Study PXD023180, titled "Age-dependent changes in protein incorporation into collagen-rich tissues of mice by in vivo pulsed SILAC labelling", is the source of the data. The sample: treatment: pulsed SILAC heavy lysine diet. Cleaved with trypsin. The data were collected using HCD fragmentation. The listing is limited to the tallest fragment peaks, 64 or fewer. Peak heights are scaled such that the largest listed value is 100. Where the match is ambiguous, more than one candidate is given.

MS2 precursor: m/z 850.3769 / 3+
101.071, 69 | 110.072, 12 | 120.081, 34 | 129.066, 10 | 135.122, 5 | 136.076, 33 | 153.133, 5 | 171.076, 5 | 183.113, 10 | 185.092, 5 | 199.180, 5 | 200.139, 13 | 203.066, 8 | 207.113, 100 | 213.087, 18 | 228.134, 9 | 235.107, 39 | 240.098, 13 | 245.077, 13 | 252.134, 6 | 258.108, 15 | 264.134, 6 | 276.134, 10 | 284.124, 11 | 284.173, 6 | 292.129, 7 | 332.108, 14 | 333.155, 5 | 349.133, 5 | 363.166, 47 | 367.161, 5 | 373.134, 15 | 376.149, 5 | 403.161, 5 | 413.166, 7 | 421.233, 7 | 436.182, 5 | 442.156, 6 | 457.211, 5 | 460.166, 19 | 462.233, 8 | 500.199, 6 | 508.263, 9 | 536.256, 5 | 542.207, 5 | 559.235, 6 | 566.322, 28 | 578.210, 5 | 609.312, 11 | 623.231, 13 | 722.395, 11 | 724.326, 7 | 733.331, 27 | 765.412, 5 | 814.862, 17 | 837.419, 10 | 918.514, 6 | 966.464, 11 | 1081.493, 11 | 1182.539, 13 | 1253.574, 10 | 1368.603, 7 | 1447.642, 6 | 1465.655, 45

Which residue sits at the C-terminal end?
Lysine [K].

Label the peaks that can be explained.
imm Q (101.071), imm H (110.072), imm F (120.081), y1-H2O (135.122), imm Y (136.076), y1 (153.133), int PD-CO (185.092), int QV-CO (200.139), int SD (203.066), a2 (207.113), int PD (213.087), int QV (228.134), b2 (235.107), int EQ-H2O (240.098), int DE (245.077), int EQ (258.108), int QY-CO (264.134), int FQ (276.134), int PDA (284.124), y2 (284.173), int QY (292.129), int SDE (332.108), b3 (363.166), int DEQ (373.134), int YPD (376.149), y3 (421.233), int SDEQ (460.166), b4 (462.233), int PDATD (500.199), y4 (508.263), y5 (609.312), y6 (722.395), y13-H2O²⁺ (724.326), y13²⁺ (733.331), y14²⁺ (814.862), y7 (837.419), y8 (966.464), y9 (1081.493), y10 (1182.539), y11 (1253.574), y12 (1368.603), y13-H2O (1447.642), y13 (1465.655)

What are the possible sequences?
SFQVSDEQYPDATDEDLTSHMK[+6.0201]
Probability: 0.99
Next best: n/a

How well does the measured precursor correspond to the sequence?
Calc. m/z 850.3742, error +3.2 ppm.

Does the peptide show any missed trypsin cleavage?
No.